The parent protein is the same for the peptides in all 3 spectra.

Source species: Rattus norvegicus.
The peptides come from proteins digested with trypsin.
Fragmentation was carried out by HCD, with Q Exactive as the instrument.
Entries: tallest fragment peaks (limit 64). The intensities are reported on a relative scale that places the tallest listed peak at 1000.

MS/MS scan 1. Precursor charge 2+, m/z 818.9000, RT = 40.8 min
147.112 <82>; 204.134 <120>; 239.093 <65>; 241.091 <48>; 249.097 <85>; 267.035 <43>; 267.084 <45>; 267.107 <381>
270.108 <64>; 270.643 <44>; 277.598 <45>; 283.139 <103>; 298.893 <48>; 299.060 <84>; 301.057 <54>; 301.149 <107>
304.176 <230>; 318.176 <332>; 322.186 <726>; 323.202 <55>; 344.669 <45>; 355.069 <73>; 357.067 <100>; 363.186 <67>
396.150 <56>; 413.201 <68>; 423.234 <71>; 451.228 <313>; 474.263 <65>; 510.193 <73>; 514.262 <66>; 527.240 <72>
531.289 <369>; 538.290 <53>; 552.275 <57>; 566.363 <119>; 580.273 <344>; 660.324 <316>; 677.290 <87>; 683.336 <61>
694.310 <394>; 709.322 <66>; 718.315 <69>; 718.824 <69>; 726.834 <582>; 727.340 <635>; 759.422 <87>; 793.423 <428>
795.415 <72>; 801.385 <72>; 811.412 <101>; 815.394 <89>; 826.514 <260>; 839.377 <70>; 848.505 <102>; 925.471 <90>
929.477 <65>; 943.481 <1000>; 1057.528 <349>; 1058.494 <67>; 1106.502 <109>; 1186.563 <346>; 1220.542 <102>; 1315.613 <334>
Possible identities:
1. AIHEENPSVEGGVNGK - firm, 99%
Fragment annotation:
y(1) 147.112
y(2) 204.134
internal-HE-H2O 249.097
internal-HE 267.107
y(3)-NH3 301.149
b(3)-H2O 304.176
y(3) 318.176
b(3) 322.186
internal-HEE 396.150
internal-PSVE 413.201
a(4) 423.234
b(4) 451.228
y(5) 474.263
internal-HEEN 510.193
y(6)-NH3 514.262
internal-PSVEGG 527.240
y(6) 531.289
a(5) 552.275
b(5) 580.273
y(7) 660.324
b(6)-NH3 677.290
b(6) 694.310
y(14)-NH3 2+ 718.315
y(14) 2+ 726.834
y(14) 2+ isotope 727.340
y(10)-H2O 925.471
y(10) 943.481
y(11) 1057.528
b(10) 1106.502
y(12) 1186.563
b(12) 1220.542
y(13) 1315.613

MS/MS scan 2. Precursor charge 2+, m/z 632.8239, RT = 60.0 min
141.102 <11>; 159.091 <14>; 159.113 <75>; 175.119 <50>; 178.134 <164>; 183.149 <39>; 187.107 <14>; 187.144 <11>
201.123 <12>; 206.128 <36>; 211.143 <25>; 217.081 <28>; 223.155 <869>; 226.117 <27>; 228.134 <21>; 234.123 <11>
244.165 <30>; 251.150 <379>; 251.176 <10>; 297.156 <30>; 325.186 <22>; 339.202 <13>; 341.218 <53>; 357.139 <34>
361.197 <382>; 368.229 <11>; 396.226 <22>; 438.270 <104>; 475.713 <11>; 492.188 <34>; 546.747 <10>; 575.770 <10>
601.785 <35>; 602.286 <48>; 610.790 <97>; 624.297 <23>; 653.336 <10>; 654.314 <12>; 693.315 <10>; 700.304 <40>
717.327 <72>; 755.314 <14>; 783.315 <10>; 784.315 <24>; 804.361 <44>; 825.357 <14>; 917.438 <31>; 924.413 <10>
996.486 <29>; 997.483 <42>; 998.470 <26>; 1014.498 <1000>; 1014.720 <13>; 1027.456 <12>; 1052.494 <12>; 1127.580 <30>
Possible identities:
1. HIPLSPGSDWR - firm, 99%
Fragment annotation:
immonium W 159.091
y(1) 175.119
internal-IP-CO 183.149
internal-LS 201.123
internal-IP 211.143
a(2) 223.155
b(2) 251.150
internal-PGSD 357.139
y(2) 361.197
y(6)-NH3 700.304
y(6) 717.327
y(7) 804.361
y(8) 917.438
y(9)-H2O 996.486
y(9) 1014.498
y(10) 1127.580

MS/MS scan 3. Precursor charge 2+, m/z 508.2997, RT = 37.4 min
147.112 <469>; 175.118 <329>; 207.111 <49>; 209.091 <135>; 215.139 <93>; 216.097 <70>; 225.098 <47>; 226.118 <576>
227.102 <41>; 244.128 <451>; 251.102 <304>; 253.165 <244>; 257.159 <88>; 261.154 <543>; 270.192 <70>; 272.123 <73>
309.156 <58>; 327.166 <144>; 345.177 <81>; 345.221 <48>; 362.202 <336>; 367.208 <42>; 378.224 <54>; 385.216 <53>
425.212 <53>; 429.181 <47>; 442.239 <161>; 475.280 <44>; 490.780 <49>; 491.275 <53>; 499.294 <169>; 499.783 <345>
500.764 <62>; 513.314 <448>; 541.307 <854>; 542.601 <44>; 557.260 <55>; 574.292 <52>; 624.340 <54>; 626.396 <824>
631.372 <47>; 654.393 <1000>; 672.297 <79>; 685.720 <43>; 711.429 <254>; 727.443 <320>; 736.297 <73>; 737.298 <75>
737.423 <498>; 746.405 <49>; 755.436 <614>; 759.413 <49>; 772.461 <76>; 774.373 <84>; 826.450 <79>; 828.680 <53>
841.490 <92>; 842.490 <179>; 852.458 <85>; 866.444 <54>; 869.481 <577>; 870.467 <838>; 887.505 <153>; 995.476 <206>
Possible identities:
1. LRDGVITNK - firm, 99%
Fragment annotation:
y(1) 147.112
internal-IT 215.139
internal-TN 216.097
y(2)-NH3 244.128
b(2)-NH3 253.165
y(2) 261.154
b(2) 270.192
internal-DGV 272.123
y(3)-NH3 345.177
y(3) 362.202
b(3)-H2O 367.208
b(7) 2+ 378.224
b(3) 385.216
b(4)-NH3 425.212
b(4) 442.239
y(4) 475.280
parent-H2O 2+ 499.294
parent-NH3 2+ 499.783
a(5) 513.314
b(5) 541.307
a(6) 626.396
y(6) 631.372
b(6) 654.393
a(7) 727.443
b(7)-H2O 737.423
y(7) 746.405
b(7) 755.436
a(8) 841.490
b(8)-NH3 852.458
b(8) 869.481

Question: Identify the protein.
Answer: DNA (cytosine-5)-methyltransferase 1 (Dnmt1, Q9Z330).